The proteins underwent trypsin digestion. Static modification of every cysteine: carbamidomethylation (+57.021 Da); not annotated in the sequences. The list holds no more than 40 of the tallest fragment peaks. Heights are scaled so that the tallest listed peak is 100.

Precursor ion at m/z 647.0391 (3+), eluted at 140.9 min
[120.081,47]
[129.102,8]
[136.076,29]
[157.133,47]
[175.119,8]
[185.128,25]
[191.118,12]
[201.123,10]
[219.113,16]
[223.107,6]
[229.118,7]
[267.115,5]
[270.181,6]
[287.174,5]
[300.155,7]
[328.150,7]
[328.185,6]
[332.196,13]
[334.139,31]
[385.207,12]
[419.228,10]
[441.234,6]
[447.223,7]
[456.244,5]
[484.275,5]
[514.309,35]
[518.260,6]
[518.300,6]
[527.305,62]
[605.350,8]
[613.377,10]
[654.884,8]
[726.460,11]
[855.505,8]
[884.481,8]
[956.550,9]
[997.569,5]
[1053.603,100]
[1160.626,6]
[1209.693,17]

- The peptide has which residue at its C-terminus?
  Arginine, i.e. R.

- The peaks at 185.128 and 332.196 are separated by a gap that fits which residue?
  Peak-to-peak difference 147.068; matches phenylalanine (F), residue mass 147.068.

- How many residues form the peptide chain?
  Its length is 18 residues.

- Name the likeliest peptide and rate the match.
  AIFADIVGVPTELVPNKR
Confidence: confident

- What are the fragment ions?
  120.081 → imm F
157.133 → a2
175.119 → y1
185.128 → b2
191.118 → internal-FA-CO
201.123 → internal-DI-CO
219.113 → internal-FA
229.118 → internal-DI
270.181 → internal-IVG
300.155 → internal-ADI
328.150 → internal-PTE
328.185 → internal-DIV
332.196 → b3
334.139 → internal-FAD
385.207 → internal-DIVG
441.234 → internal-PTEL
447.223 → internal-IFAD
514.309 → y4
518.260 → b5
518.300 → y9-H2O^2
527.305 → y9^2
605.350 → y11^2
613.377 → y5
654.884 → y12^2
726.460 → y6
855.505 → y7
956.550 → y8
1053.603 → y9
1209.693 → y11

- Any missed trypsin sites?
  1, C-terminal to K17.

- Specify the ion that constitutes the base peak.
  mz=1053.603; ion=y9; description=the last 9 residues (PTELVPNKR), charge 1+